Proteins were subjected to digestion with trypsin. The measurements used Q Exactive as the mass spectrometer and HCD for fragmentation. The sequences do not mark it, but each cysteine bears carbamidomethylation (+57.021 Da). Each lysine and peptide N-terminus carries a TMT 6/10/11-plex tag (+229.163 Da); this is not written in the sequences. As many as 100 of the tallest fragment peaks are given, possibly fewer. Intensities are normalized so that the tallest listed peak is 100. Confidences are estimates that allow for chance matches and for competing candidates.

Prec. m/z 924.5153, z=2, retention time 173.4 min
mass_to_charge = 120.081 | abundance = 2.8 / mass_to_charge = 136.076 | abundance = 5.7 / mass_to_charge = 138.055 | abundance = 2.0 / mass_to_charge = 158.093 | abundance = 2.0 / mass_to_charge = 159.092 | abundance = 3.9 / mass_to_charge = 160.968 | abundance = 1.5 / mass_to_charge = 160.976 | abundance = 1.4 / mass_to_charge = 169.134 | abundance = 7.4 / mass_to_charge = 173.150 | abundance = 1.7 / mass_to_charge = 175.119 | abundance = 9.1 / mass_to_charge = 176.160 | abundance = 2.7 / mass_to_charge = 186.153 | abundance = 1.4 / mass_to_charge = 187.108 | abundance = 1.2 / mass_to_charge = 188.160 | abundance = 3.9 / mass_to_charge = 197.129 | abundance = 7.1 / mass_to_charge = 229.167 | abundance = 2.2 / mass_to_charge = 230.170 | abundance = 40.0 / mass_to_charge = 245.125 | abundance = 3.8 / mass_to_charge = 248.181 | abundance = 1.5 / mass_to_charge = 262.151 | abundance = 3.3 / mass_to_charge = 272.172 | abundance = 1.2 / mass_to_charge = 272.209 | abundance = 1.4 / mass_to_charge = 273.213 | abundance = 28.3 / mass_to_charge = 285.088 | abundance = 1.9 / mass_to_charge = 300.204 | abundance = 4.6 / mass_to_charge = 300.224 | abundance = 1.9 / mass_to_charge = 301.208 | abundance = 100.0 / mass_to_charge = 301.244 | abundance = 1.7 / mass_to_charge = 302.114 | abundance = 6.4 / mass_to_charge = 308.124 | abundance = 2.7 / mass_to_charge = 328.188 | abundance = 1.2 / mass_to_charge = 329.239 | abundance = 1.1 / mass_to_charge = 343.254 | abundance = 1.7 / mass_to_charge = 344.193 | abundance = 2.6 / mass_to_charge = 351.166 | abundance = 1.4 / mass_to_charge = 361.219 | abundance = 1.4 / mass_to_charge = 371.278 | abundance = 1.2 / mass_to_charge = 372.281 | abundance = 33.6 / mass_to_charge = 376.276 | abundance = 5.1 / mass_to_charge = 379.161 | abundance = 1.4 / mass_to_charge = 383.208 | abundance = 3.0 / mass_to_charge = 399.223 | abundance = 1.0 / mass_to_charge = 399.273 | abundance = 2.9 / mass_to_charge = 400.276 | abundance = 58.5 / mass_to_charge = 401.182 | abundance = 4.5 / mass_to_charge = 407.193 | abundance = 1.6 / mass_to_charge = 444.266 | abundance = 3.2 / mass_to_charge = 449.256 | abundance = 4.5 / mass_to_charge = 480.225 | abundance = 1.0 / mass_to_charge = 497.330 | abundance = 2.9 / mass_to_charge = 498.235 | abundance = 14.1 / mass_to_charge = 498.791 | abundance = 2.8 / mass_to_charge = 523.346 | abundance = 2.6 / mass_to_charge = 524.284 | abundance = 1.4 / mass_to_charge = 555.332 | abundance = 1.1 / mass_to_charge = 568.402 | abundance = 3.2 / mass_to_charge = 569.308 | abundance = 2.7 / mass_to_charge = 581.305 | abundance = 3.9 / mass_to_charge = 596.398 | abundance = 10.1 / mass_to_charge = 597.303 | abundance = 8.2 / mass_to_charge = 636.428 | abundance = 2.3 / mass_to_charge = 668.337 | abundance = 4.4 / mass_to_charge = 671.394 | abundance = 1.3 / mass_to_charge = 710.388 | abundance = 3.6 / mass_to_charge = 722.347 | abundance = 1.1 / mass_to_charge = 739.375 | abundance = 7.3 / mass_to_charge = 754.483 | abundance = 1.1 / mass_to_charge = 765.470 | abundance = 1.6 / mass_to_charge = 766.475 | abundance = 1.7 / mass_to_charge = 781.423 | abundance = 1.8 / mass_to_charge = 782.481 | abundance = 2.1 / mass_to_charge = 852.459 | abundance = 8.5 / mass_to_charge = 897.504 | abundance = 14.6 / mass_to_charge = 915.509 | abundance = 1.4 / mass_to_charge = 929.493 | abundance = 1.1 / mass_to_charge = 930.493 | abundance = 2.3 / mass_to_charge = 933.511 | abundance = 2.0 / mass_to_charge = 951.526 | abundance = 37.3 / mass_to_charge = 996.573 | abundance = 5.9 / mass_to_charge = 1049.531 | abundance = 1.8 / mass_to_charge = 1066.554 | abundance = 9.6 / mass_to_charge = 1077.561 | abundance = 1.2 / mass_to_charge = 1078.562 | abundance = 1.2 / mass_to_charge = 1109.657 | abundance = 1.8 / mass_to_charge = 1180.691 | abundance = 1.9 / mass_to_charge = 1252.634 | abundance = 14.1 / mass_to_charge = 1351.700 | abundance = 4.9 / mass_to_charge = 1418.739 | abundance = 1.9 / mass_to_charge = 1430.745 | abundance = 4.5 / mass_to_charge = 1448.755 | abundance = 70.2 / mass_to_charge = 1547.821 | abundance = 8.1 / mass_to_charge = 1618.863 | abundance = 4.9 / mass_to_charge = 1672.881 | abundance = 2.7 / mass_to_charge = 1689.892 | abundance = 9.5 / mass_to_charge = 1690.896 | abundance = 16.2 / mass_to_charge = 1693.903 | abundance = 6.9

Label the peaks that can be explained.
175.12 (y(1) +R); 262.15 (y(2) +S); 361.22 (y(3) +V); 524.28 (y(4) +Y); 581.31 (y(5) +G); 668.34 (y(6) +S); 739.38 (y(7) +A); 852.46 (y(8) +L); 951.53 (y(9) +V); 1066.55 (y(10) +D); 1252.63 (y(11) +W); 1351.70 (y(12) +V); 1448.76 (y(13) +P); 1547.82 (y(14) +V); 301.21 (b(1) +A); 400.28 (b(2) +V); 497.33 (b(3) +P); 596.40 (b(4) +V); 782.48 (b(5) +W); 897.50 (b(6) +D); 996.57 (b(7) +V); 1109.66 (b(8) +L); 1180.69 (b(9) +A); 158.09 (y(1)-NH3); 245.13 (y(2)-NH3); 344.19 (y(3)-NH3); 722.35 (y(7)-NH3); 933.51 (y(9)-H2O); 1049.53 (y(10)-NH3); 1430.75 (y(13)-H2O); 273.21 (a(1)); 372.28 (a(2)); 568.40 (a(4)); 754.48 (a(5)); 915.51 (precursor-H2O 2+); 169.13 (int(VP-CO)); 187.11 (int(VS)); 197.13 (int(VP)); 302.11 (int(WD)); 308.12 (int(SGY)); 328.19 (int(DVL)); 379.16 (int(ASGY)); 383.21 (int(PVW)); 399.22 (int(DVLA)); 401.18 (int(VWD)); 407.19 (int(SGYV)); 498.24 (int(PVWD)); 597.30 (int(PVWDV)); 710.39 (int(PVWDVL)); 136.08 (imm. Y); 159.09 (imm. W); 230.17 (whole tag)

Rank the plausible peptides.
AVPVWDVLASGYVSR 99%

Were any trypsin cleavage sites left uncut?
Zero.

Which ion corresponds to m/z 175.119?
The annotation at m/z 175.119 is y(1), which stands for the last residue (R), charge 1+.